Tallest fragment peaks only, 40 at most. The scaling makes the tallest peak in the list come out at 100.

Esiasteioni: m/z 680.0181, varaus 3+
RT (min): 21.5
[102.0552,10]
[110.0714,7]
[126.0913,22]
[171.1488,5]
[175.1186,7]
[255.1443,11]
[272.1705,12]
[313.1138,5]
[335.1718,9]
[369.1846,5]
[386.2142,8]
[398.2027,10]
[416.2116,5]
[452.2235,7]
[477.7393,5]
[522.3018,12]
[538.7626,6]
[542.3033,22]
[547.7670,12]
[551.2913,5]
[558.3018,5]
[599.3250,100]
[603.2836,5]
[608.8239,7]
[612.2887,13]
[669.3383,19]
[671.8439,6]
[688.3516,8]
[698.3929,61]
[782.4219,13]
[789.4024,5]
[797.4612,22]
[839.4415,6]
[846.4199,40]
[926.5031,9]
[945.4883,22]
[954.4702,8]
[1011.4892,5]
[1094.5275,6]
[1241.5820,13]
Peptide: HTK(ac)LM(ox)LGDGTEVVGGVNPR
Estimated probability: 99%
Modified residues: acetylation on K3 and oxidation on M5
Chemical formula: C86H144N26O29S
Calculated mass: 2037.0313 Da
Precursor error: +0.6 ppm
Protein's organism: Streptomyces coelicolor
Measured neutral mass: 2037.032 Da
Order not fixed by the main ion series: H1-L4, G15-V16
Ions assigned:
[102.0552,10] [Imm-E]
[110.0714,7] [Imm-H]
[126.0913,22] [Imm-K(ac)-NH3]
[171.1488,5] [?]
[175.1186,7] [y1]
[255.1443,11] [y2-NH3]
[272.1705,12] [y2]
[313.1138,5] [?]
[335.1718,9] [b5++]
[369.1846,5] [y3-NH3]
[386.2142,8] [y3]
[398.2027,10] [?]
[416.2116,5] [?]
[452.2235,7] [?]
[477.7393,5] [b8++]
[522.3018,12] [b4]
[538.7626,6] [?]
[542.3033,22] [y5]
[547.7670,12] [b10-H2O++]
[551.2913,5] [?]
[558.3018,5] [?]
[599.3250,100] [y6]
[603.2836,5] [?]
[608.8239,7] [?]
[612.2887,13] [b11-H2O++]
[669.3383,19] [b5]
[671.8439,6] [?]
[688.3516,8] [?]
[698.3929,61] [y7]
[782.4219,13] [b6]
[789.4024,5] [?]
[797.4612,22] [y8]
[839.4415,6] [b7]
[846.4199,40] [?]
[926.5031,9] [y9]
[945.4883,22] [?]
[954.4702,8] [b8]
[1011.4892,5] [b9]
[1094.5275,6] [b10-H2O]
[1241.5820,13] [b11]

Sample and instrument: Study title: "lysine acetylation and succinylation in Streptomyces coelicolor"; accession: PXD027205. The specimen is from Streptomyces coelicolor. Recorded for this sample: strain: M145; material: mycelium cells; medium: TSB with 50 mM glucose; time: log phase, 2 days. Protein cleavage by trypsin. MS2 spectra: HCD, acquired on Q Exactive HF-X.